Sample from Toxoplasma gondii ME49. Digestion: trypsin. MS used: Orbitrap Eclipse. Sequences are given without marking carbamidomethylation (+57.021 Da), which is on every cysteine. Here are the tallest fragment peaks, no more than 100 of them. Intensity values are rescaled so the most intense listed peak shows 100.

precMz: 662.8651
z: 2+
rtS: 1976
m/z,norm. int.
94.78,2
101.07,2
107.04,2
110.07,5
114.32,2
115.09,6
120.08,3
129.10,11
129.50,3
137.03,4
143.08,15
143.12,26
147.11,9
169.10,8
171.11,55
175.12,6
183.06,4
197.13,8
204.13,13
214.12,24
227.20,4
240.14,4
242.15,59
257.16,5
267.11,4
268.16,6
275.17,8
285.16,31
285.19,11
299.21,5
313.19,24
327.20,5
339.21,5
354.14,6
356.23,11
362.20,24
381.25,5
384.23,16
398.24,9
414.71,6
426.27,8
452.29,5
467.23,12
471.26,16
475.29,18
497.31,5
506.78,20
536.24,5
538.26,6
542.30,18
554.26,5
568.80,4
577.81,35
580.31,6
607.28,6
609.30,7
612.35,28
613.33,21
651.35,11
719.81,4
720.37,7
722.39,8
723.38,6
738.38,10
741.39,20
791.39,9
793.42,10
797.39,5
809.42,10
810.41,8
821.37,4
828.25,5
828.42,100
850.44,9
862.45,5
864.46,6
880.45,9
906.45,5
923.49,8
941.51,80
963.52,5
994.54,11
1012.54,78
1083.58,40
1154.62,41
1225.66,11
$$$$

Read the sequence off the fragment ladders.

Since the precursor at m/z 662.8651 has charge 2+, its neutral mass is 1323.716 Da.

Take water plus a proton (19.018) as the start and read the y series from the C-terminus:
y1 147.11: +128.09 = K
y2 204.13: +57.02 = G
y3 275.17: +71.04 = A
y4 362.20: +87.03 = S
y5 475.29: +113.09 = L/I
y6 612.35: +137.06 = H
y7 741.39: +129.04 = E
y8 828.42: +87.03 = S
y9 941.51: +113.09 = L/I
y10 1012.54: +71.03 = A
y11 1083.58: +71.04 = A
y12 1154.62: +71.04 = A
y13 1225.66: +71.04 = A
The last y ion falls 99.06 short of MH+, which corresponds to V

b series, read from the N-terminus, beginning at a proton (1.007):
b2 171.11: +170.10 = a gap (could be A + V, or G + L/I, in either order)
b3 242.15: +71.04 = A
b4 313.19: +71.04 = A
b5 384.23: +71.04 = A
b6 497.31: +113.08 = L/I
b(n) 850.44: +353.13 = unidentified residues
b(n) 963.52: +113.08 = L/I

Sequence matched: VAAAALSEHLSAGK (theoretical mass 1323.715 Da). Caveat: nothing in these steps tells L from I.

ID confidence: very strong
Ion assignments: 147.11 [y1], 204.13 [y2], 275.17 [y3], 362.20 [y4], 475.29 [y5], 612.35 [y6], 741.39 [y7], 828.42 [y8], 414.71 [y8 2+], 941.51 [y9], 471.26 [y9 2+], 1012.54 [y10], 506.78 [y10 2+], 1083.58 [y11], 542.30 [y11 2+], 1154.62 [y12], 577.81 [y12 2+], 1225.66 [y13], 613.33 [y13 2+], 171.11 [b2], 242.15 [b3], 313.19 [b4], 384.23 [b5], 497.31 [b6], 850.44 [b9], 963.52 [b10], 129.10 [y1-H2O], 257.16 [y3-H2O], 723.38 [y7-H2O], 810.41 [y8-H2O], 923.49 [y9-H2O], 994.54 [y10-H2O], 143.12 [a2], 285.19 [a4], 356.23 [a5], 115.09 [internal AA-CO], 143.08 [internal AA], 214.12 [internal AAA], 285.16 [internal AAAA], 327.20 [internal AAAL], 354.14 [internal SEH], 467.23 [internal LSEH], 110.07 [immonium H]